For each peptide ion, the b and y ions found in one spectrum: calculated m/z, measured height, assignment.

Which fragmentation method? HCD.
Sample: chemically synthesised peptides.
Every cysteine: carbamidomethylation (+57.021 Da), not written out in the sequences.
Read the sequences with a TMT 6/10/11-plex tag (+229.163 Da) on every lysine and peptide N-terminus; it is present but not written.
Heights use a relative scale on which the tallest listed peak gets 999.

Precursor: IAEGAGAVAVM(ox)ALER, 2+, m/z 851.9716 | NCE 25
175.119 669 y1
304.162 50 y2
343.254 999 b1
414.291 609 b2
488.283 90 y4
543.334 899 b3
600.355 200 b4
635.318 60 y5
671.393 370 b5
728.414 130 b6
734.387 60 y6
799.451 380 b7
805.424 250 y7
898.520 320 b8
904.492 200 y8
969.557 200 b9
975.529 60 y9
1032.551 230 y10
1068.625 170 b10
1103.588 90 y11
1160.609 350 y12
1215.661 70 b11
1289.652 150 y13
1360.689 290 y14
1399.782 60 b13
1528.824 70 b14

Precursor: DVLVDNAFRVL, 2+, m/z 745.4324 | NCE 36
132.102 30 y1
231.170 80 y2
345.197 589 b1
387.271 90 y3
444.266 440 b2
534.340 70 y4
557.350 450 b3
605.377 70 y5
630.351 609 b9²⁺
656.418 310 b4
679.885 160 b10²⁺
719.420 999 y6
771.445 769 b5
834.447 160 y7
885.488 200 b6
933.515 170 y8
956.525 340 b7
1046.599 250 y9
1145.668 270 y10

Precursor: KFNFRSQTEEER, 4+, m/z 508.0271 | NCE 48
175.119 999 y1
294.218 200 b1²⁺
304.162 709 y2
367.752 210 b2²⁺
384.574 30 b5³⁺
413.585 20 b6³⁺
424.773 440 b3²⁺
433.204 200 y3
456.271 30 b7³⁺
489.954 10 b8³⁺
498.308 140 b4²⁺
532.968 20 b9³⁺
562.247 110 y4
587.428 40 b1
619.874 50 b6²⁺
663.294 130 y5
791.353 30 y6
848.539 10 b3
878.385 120 y7

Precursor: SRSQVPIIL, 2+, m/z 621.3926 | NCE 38
132.102 30 y1
245.186 170 y2
344.701 110 b4²⁺
394.235 200 b5²⁺
442.761 999 b6²⁺
455.323 50 y4
473.303 20 b2
499.303 879 b7²⁺
555.845 250 b8²⁺
560.335 20 b3
688.394 40 b4
787.462 110 b5
997.599 140 b7

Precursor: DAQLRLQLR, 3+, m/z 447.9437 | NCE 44
175.119 999 y1
288.203 190 y2
343.227 10 y5²⁺
345.197 799 b1
399.769 40 y6²⁺
407.243 350 b5²⁺
416.234 589 b2
463.798 100 y7²⁺
499.317 220 y8²⁺
527.814 100 b7²⁺
529.346 400 y4
544.293 529 b3
657.377 120 b4